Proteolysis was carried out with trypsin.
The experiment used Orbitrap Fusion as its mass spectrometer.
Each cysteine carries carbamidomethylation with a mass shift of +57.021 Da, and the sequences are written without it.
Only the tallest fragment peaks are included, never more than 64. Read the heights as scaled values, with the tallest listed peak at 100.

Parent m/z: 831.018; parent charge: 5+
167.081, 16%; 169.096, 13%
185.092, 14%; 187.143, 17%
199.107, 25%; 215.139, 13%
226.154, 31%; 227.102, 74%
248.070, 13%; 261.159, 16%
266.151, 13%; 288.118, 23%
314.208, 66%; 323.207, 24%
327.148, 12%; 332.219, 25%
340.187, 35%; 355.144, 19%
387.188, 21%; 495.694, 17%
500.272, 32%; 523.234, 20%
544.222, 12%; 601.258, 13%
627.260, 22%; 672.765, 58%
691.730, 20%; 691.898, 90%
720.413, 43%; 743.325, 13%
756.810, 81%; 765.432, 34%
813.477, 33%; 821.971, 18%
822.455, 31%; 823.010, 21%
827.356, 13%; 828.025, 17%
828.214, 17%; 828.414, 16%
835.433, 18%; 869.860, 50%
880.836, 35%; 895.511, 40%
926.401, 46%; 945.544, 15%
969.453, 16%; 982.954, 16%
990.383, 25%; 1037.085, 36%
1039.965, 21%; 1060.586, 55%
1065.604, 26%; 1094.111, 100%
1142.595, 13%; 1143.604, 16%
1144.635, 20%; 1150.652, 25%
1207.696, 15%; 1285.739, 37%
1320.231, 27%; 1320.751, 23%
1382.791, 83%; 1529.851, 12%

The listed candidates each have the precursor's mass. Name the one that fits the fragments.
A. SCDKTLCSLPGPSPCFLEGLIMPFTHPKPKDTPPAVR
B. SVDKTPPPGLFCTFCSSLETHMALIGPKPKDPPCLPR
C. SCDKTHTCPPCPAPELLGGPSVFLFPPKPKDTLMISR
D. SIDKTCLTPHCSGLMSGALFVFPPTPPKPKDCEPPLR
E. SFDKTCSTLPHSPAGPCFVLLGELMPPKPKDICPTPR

C, i.e. SCDKTHTCPPCPAPELLGGPSVFLFPPKPKDTLMISR. The matched b and y ions number 1 for A, 1 for B, 26 for C, 0 for D and 0 for E.

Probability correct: 99%
Explained peaks:
internal-PS-H2O	167.081
internal-PA	169.096
internal-PS	185.092
internal-TL-CO	187.143
internal-PE-CO	199.107
internal-TL	215.139
internal-PK	226.154
internal-PE	227.102
b2	248.070
internal-FL	261.159
internal-PAP	266.151
internal-PPK	323.207
internal-PEL	340.187
internal-CPP	355.144
b8^2	495.694
internal-PPCPA	523.234
b9^2	544.222
b11^2	672.765
y18^3	691.730
y12^2	691.898
y6	720.413
b13^2	756.810
y13^2	765.432
y14^2	821.971
y7	835.433
b15^2	869.860
y15^2	895.511
b16^2	926.401
b17^2	982.954
b8	990.383
y18^2	1037.085
b19^2	1039.965
y9	1060.586
y19^2	1065.604
y20^2	1094.111
y21^2	1150.652
y11	1285.739
y24^2	1320.231
y12	1382.791
y13	1529.851